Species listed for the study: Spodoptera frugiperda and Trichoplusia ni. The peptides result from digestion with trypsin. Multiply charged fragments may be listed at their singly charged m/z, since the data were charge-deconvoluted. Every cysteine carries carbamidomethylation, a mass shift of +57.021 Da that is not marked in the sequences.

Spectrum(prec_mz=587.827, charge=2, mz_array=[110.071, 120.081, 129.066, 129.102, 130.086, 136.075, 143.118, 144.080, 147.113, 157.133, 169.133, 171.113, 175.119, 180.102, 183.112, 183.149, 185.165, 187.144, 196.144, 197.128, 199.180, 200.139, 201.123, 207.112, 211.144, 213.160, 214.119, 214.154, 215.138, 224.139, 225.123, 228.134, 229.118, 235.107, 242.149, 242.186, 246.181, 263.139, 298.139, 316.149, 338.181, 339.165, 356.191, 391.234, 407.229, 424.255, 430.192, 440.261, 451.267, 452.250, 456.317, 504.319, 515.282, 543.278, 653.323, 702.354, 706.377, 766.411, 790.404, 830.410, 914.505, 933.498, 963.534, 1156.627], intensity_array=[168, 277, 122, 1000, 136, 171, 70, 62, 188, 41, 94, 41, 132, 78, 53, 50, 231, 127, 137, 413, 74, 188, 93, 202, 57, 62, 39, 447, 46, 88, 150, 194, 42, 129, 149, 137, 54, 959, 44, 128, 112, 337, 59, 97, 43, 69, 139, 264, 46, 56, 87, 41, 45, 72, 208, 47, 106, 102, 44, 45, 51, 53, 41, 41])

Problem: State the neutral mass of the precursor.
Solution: In daltons, 1173.639, from (m/z − 1.00728) × 2.

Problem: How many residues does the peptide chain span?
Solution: It has 10 residues.

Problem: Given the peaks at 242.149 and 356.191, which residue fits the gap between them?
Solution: A difference of 114.042 is observed; it matches asparagine (N), residue mass 114.043.

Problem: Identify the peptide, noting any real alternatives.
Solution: {"QINISDLKPF": "secure, 99%"}

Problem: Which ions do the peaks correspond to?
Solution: {"imm(F)": 120.081, "a2+": 214.154, "b2-H2O+": 224.139, "b2-NH3+": 225.123, "b2+": 242.149, "y2+": 263.139, "internal-ISD-H2O": 298.139, "internal-ISD": 316.149, "b3-H2O+": 338.181, "b3-NH3+": 339.165, "b3+": 356.191, "y3+": 391.234, "internal-NISD": 430.192, "b4-H2O+": 451.267, "b4-NH3+": 452.250, "y4+": 504.319, "y9-NH3++": 515.282, "b6-H2O+": 653.323, "y6+": 706.377, "b7-H2O+": 766.411, "y8+": 933.498}

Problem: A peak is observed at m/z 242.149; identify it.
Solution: The ion observed at m/z 242.149 is b2+. It represents the first 2 residues (QI), charge 1+.

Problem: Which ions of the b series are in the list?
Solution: b2 and b3.

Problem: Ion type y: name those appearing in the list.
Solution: y2, y3, y4, y6 and y8.